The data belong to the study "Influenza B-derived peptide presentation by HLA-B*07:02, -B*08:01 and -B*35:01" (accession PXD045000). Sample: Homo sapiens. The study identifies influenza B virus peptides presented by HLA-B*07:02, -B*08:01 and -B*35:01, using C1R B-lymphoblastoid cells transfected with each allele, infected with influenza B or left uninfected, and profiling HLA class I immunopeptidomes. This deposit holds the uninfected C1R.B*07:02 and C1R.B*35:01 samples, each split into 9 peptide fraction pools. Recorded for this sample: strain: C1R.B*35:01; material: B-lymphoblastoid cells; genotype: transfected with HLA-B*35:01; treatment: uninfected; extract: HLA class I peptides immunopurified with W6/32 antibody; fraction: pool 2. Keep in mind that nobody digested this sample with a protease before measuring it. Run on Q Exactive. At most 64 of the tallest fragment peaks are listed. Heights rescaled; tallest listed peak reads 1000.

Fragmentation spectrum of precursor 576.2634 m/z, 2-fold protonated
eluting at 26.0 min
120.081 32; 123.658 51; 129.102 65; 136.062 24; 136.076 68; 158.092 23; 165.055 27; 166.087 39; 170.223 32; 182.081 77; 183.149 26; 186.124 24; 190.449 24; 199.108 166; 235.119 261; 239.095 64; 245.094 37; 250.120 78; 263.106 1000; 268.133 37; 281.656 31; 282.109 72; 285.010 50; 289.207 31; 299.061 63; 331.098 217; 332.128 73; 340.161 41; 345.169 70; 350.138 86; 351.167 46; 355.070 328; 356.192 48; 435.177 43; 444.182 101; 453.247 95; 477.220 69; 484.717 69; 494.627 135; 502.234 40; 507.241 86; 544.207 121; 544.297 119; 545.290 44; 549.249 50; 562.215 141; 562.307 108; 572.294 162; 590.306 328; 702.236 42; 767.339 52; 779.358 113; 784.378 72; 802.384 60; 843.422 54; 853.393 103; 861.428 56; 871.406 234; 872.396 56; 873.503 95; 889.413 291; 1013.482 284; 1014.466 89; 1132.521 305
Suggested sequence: HPQNIPDSPM(ox)
How sure: confident, 99%
PTMs: oxidation on M10 | Error: +3.9 ppm | Cleavages seen: 6 of 9 | Protein match: Probable E3 ubiquitin-protein ligase IRF2BPL (IRF2BPL, Q9H1B7) | Protein positions: 698-707 | Residues the ladder does not order: Q3-N4, P6-D7, P9-M10
Labelled peaks: 199.108: y2-CH4SO, 235.119: b2, 245.094: y2-H2O, 263.106: y2, 332.128: y3-H2O, 340.161: internal-PQN, 345.169: b3-H2O, 350.138: y3, 356.192: internal-QNI, 453.247: internal-PQNI, 477.220: b4, 544.207: y5-H2O, 562.215: y5, 562.307: a5, 572.294: b5-H2O, 590.306: b5, 784.378: b7-H2O, 802.384: b7, 871.406: b8-H2O, 872.396: b8-NH3, 889.413: b8, 1014.466: y9